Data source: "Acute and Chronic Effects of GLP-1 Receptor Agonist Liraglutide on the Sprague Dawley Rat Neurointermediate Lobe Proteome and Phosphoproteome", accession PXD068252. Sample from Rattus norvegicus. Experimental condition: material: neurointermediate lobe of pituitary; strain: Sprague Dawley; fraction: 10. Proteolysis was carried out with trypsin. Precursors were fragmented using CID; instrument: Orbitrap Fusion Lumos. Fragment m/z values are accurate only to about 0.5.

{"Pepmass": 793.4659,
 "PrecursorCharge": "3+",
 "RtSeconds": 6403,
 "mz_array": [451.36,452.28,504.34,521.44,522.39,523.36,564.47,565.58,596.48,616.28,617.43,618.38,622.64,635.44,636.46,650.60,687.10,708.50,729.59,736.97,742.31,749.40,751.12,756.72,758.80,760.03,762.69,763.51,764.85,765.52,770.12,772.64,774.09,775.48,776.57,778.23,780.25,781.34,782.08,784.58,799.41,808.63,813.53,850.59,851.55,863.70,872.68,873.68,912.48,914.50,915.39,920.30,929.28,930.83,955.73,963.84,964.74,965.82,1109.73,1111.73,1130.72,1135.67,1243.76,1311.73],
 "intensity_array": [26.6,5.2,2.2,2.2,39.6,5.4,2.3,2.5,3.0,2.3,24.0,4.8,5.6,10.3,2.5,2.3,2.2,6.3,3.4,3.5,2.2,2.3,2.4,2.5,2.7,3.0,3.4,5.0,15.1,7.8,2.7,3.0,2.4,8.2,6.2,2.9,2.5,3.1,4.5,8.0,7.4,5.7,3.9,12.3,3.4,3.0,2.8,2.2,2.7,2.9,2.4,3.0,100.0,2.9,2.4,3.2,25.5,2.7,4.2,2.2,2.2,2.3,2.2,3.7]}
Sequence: [+304.2071]-QAIPVTSELGDISQLAK[+304.2071] (99%)
PTMs: a TMTpro tag on the N-terminus and a TMTpro tag on K17
Elemental formula: C93[13C]14H182N22[15N]4O33
Theoretical neutral mass: 2377.3714 Da
Precursor mass error: +1.9 ppm
Bonds covered: 10 of 16
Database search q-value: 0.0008
Order taken from the database: Q1-I3, P4-V5, S7-E8, G10-I12
Annotated peaks: 451.36 [y1]; 452.28 [y1 isotope]; 522.39 [y2]; 523.36 [y2 isotope]; 617.43 [b3]; 618.38 [b3 isotope]; 635.44 [y3]; 636.46 [y3 isotope]; 763.51 [y4]; 764.85 [b12 2+]; 813.53 [b5]; 850.59 [y5]; 851.55 [y5 isotope]; 914.50 [b6]; 929.28 [b15 2+]; 964.74 [b16 2+ or y16-H2O 2+]; 1130.72 [b8]; 1135.67 [y8]; 1243.76 [b9]